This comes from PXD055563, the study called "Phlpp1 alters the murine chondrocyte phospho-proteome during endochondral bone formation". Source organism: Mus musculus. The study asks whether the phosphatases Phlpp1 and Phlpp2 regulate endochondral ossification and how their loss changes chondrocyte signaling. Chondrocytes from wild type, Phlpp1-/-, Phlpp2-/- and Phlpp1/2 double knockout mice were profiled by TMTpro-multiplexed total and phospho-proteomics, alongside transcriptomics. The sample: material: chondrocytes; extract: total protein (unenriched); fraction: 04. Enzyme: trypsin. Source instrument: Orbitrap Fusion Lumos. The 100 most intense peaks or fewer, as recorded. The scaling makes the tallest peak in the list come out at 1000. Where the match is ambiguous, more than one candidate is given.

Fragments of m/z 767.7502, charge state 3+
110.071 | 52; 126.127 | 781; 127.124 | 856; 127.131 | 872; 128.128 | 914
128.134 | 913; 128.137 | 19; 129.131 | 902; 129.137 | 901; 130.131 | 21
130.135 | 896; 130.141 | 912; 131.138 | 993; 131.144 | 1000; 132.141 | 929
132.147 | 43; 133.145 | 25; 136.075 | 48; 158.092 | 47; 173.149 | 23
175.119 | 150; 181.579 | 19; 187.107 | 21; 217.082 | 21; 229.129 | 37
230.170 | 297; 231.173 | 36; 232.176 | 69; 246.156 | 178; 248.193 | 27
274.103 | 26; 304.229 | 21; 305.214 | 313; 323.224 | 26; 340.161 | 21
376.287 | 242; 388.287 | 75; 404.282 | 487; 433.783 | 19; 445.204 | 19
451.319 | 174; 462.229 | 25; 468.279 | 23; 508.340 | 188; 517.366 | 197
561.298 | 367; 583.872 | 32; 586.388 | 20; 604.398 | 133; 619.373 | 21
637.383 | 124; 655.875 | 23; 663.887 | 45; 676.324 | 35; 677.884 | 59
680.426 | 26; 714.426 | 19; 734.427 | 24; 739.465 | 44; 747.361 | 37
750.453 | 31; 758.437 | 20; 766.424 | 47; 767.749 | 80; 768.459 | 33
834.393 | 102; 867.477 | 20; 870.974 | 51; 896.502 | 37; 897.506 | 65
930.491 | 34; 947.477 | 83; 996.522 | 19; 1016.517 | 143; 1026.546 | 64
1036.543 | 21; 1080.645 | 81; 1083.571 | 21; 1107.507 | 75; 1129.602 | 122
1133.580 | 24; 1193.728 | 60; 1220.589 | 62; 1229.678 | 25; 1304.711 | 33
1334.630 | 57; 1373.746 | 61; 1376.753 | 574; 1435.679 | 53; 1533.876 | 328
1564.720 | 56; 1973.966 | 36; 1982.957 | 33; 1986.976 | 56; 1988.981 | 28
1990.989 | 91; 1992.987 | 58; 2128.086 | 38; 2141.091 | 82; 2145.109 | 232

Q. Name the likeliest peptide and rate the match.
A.
1. (+304.21)-K(+304.21)ETNLC(+57.02)LSADVSEAR (near certain, 99%)

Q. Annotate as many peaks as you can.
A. tag reporter 131.144, tag reporter 131.138, tag reporter 132.141, tag reporter 128.128, tag reporter 128.134, tag reporter 130.141, tag reporter 129.131, tag reporter 129.137, tag reporter 130.135, tag reporter 127.131, tag reporter 127.124, tag reporter 126.127, y5 561.298, whole tag 305.214, y2 246.156, y1 175.119, y8 834.393, y9 947.477, p(3+) 767.749, y10 1107.507, y11 1220.589, b6(2+) 677.884, y12 1334.630, y14 1564.720, y13 1435.679, b10(2+) 870.974, y1-NH3 158.092, tag reporter 132.147, y2-NH3 229.129, y7 747.361, y6 676.324, internal SAD 274.103, y4 462.229, tag reporter 133.145, b7(2+) 734.427, tag reporter 130.131, tag reporter 128.137, y4-NH3 445.204, b2(2+) 433.783
Probably co-isolated: (+304.21)-VISYEEGK(+304.21), 2+, precursor 766.94. Ions: y1 451.319, y2 508.340, b2 517.366, b3 604.398, y3 637.383, y4 766.424, b5 896.502, y6 1016.517, y7 1129.602